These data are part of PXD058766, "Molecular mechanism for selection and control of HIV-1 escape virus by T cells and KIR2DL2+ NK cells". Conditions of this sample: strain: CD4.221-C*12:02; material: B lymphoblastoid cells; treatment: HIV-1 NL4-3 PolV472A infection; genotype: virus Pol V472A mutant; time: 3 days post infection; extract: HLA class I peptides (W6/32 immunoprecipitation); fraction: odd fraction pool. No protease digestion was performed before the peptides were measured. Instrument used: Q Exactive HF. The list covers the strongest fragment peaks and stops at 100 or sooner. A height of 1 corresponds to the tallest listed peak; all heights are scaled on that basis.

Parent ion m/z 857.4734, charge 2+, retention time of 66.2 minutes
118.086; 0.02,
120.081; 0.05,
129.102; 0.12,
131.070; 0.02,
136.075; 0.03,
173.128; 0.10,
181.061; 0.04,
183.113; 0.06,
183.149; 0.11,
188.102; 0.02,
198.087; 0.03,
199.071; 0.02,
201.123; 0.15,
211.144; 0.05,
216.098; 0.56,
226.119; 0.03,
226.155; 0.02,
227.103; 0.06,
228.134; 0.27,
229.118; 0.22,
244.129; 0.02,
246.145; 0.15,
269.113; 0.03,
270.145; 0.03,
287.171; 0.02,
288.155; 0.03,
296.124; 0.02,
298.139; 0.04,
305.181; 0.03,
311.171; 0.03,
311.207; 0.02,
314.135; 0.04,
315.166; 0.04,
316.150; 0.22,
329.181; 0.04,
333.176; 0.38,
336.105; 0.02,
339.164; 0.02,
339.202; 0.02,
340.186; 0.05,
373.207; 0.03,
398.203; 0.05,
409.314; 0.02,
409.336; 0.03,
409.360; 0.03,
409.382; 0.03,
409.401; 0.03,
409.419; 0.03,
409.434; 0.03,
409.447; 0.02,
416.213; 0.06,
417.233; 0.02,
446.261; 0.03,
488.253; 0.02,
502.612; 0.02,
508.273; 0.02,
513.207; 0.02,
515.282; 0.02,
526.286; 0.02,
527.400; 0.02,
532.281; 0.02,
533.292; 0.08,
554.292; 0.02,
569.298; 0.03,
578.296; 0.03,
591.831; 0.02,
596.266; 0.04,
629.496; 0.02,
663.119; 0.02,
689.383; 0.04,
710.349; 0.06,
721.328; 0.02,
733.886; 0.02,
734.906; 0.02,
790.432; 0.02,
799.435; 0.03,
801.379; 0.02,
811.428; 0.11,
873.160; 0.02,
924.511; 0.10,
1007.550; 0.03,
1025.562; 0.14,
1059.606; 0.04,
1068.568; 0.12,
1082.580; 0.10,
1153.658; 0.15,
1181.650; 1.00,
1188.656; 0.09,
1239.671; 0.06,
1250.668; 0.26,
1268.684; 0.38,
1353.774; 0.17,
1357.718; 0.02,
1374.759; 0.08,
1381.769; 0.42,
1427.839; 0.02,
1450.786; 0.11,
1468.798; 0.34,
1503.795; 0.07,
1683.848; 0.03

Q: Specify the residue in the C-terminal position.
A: It is valine (V).

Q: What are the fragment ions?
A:
118.09 y1 +V
246.15 y2 +Q
333.18 y3 +S
446.26 y4 +I
533.29 y5 +S
689.38 y7 +GV
790.43 y8 +T
1059.61 y10 +RL
1188.66 y11 +E
1374.76 y13 +SV
1503.80 y14 +E
211.14 b2 +LP
340.19 b3 +E
526.29 b5 +SV
811.43 b7 +ER
924.51 b8 +L
1025.56 b9 +T
1082.58 b10 +G
1181.65 b11 +V
1268.68 b12 +S
1381.77 b13 +I
1468.80 b14 +S
734.91 b14++
228.13 y2-H2O
229.12 y2-NH3
315.17 y3-H2O
316.15 y3-NH3
515.28 y5-H2O
508.27 b5-H2O
1007.55 b9-H2O
1250.67 b12-H2O
1450.79 b14-H2O
183.15 a2
1153.66 a11
1353.77 a13
173.13 internal-SI-CO
183.11 internal-SI-H2O
188.10 internal-SQ-CO
198.09 internal-SQ-H2O
201.12 internal-SI
216.10 internal-SQ
226.12 internal-GVS-H2O
227.10 internal-PE
244.13 internal-GVS
270.15 internal-SIS-H2O
288.16 internal-SIS
296.12 internal-PES-H2O
311.17 internal-ISQ-H2O
314.14 internal-PES
329.18 internal-ISQ
416.21 internal-SISQ

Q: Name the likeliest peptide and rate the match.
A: LPESVERLTGVSISQV [very strong]

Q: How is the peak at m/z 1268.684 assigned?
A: The annotation at m/z 1268.684 is b12, which stands for the first 12 residues (LPESVERLTGVS), charge 1+.

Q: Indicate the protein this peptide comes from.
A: Flotillin-1 (FLOT1, O75955, Homo sapiens), residues 404 to 419.

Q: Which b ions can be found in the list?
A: b2, b3, b5, b7, b8, b9, b10, b11, b12, b13 and b14.